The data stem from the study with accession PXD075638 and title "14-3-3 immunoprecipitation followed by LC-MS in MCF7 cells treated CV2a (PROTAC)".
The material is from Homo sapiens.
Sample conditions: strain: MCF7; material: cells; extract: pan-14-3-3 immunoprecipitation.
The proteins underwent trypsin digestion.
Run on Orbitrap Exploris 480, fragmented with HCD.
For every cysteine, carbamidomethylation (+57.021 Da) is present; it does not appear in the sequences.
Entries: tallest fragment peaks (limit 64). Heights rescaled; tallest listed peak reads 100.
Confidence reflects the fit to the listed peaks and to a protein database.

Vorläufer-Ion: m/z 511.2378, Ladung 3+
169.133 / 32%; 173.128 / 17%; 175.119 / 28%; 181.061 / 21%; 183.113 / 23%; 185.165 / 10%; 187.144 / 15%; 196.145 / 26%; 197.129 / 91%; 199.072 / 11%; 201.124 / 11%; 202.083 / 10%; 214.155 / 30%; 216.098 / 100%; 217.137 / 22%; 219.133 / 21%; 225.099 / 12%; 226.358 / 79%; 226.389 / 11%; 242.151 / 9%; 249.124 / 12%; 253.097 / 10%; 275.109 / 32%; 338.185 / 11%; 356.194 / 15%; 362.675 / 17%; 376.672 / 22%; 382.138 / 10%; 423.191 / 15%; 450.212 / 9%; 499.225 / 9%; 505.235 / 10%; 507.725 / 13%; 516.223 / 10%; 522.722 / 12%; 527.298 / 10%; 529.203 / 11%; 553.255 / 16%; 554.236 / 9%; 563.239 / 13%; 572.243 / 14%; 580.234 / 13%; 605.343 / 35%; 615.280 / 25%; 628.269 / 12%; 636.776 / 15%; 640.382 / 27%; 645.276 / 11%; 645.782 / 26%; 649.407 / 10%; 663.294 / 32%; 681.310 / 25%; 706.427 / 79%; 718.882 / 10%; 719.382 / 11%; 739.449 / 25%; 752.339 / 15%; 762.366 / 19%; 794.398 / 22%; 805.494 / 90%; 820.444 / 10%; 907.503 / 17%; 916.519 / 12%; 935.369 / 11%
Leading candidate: QIFEDHVFCHSL
Confidence: 99%
PTMs: only the fixed ones | Chemical formula: C69H98N18O20S | Mass error: -0.6 ppm | Share of listed intensity explained: 25% | Bond coverage: 9 of 11 | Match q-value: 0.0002 | Source protein: Calcium-binding and coiled-coil domain-containing protein 2 (CALCOCO2, Q13137) | Protein positions: 435-446 | Taxon: Homo sapiens
Peak labels: 201.124: y_2-H2O | 214.155: a_2 | 219.133: y_2 | 242.151: b_2 | 338.185: y_3-H2O | 356.194: y_3 | 376.672: b_6-H2O(2+) | 382.138: internal-EDH | 450.212: y_7(2+) | 505.235: p-H2O(3+) | 507.725: y_8(2+) | 516.223: y_4 | 529.203: internal-FEDH | 563.239: y_9-H2O(2+) | 572.243: y_9(2+) | 615.280: b_5-H2O | 636.776: y_10-H2O(2+) | 645.276: y_5-H2O | 645.782: y_10(2+) | 663.294: y_5 | 752.339: b_6-H2O | 762.366: y_6
Likely interfering peptide: LRDAAIVIQCAFR (3+, m/z 511.62): 175.119: y_1 | 553.255: y_4 | 640.382: b_6 | 681.310: y_5 | 739.449: b_7 | 794.398: y_6